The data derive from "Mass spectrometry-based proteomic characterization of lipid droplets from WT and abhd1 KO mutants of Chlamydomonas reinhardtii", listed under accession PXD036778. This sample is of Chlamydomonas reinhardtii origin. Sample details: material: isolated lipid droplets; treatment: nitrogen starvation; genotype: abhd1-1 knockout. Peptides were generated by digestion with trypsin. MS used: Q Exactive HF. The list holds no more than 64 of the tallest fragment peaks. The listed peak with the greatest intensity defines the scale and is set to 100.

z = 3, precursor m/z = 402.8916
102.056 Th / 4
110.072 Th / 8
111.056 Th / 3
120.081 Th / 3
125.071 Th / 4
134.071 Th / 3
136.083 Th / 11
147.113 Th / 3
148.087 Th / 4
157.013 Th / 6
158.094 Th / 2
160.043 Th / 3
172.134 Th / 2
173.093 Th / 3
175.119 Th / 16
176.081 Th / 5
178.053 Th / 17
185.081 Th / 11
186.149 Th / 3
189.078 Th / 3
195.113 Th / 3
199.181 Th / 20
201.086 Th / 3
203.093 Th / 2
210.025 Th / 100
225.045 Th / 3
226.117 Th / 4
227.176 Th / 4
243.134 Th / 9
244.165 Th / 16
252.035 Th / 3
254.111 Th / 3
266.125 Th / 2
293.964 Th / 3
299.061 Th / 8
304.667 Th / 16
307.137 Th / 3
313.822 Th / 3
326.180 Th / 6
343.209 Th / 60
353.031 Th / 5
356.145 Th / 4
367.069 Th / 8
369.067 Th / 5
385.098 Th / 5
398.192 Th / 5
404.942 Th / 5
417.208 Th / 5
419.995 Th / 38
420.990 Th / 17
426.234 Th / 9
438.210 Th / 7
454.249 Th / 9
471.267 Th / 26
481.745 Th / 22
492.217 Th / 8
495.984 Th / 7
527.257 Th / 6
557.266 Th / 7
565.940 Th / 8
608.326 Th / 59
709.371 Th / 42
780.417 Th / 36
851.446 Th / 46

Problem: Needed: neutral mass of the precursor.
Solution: 1205.653 Da [(m/z − 1.00728) × 3].

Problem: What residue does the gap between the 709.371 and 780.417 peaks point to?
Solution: Measured gap 71.046 versus residue mass 71.037: a match to alanine (A).

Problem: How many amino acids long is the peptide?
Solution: It contains 11 residues.

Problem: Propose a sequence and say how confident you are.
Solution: LLEAATHQPAR
Conf.: 99%
Other contenders: none

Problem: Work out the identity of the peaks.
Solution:
imm(E): 102.056
imm(H): 110.072
y(1)-NH3: 158.094
int. AT: 173.093
y(1): 175.119
a(2): 199.181
int. EA: 201.086
int. QP: 226.117
b(2): 227.176
int. LE: 243.134
int. HQ: 266.125
y(5)++: 304.667
y(3)-NH3: 326.180
y(3): 343.209
y(8)++: 426.234
int. ATHQ: 438.210
y(4): 471.267
y(9)-H2O++: 481.745
y(5): 608.326
y(6): 709.371
y(7): 780.417
y(8): 851.446

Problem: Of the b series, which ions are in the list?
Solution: b2.

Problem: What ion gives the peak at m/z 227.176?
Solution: The peak at m/z 227.176 belongs to b(2), i.e. the first 2 residues (LL), charge 1+.

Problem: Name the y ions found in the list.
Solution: y1, y3, y4, y5, y6, y7 and y8.

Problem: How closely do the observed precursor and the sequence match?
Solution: The calculated m/z equals 402.8912; accordingly, the error equals +1.1 ppm.